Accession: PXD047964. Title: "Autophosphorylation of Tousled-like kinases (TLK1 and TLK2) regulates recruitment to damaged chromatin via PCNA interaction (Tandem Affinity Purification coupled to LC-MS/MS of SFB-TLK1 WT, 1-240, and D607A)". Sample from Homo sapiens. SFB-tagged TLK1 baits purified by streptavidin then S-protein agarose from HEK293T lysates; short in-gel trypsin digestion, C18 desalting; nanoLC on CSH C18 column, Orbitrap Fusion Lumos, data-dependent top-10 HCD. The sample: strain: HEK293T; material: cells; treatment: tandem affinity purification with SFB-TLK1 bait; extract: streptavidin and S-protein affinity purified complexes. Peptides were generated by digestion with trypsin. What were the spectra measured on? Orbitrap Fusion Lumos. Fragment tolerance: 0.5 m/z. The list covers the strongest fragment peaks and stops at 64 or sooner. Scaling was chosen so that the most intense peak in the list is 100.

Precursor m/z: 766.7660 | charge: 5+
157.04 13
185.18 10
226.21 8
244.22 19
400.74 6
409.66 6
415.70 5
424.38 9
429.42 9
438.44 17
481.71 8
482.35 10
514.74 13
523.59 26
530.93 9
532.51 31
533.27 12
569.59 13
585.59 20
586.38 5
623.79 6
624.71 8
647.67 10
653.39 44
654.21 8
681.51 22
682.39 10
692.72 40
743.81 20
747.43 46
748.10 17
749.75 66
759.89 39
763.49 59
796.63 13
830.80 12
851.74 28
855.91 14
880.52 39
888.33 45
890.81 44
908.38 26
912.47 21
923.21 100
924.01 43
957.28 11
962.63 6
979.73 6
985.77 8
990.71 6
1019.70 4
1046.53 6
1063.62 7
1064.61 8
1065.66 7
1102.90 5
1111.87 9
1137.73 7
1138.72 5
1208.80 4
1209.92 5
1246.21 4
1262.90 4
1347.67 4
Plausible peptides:
#1 SPQNSHSHSTPSSSVRPNS[Phospho]PSPTALAFGDHPIVQPK picked at isotope +1 (0.35)
#2 SPQNSHSHST[Phospho]PSSSVRPNSPSPTALAFGDHPIVQPK picked at isotope +1 (0.10)
#3 SPQNSHSHSTPSS[Phospho]SVRPNSPSPTALAFGDHPIVQPK picked at isotope +1 (0.10)
#4 SPQNSHSHSTPSSSVRPNSPS[Phospho]PTALAFGDHPIVQPK picked at isotope +1 (0.10)
The peaks do not settle the modification site.
Measured neutral mass: 3828.794 Da (M+1 peak)
What each peak is under the best match: 157.04 (a2 or b3^2), 185.18 (b2), 226.21 (y2-18), 244.22 (y2), 409.66 (y7^2), 438.44 (b8^2), 481.71 (b9^2), 532.51 (b10^2), 569.59 (y10^2), 653.39 (b19-98^3 or y19-98^3), 681.51 (y6), 682.39 (y6 13C), 888.33 (y17^2), 890.81 (y25^3), 985.77 (y28^3), 990.71 (y9), 1046.53 (b10-17), 1063.62 (b10), 1137.73 (y10), 1138.72 (y10 13C), 1208.80 (y11)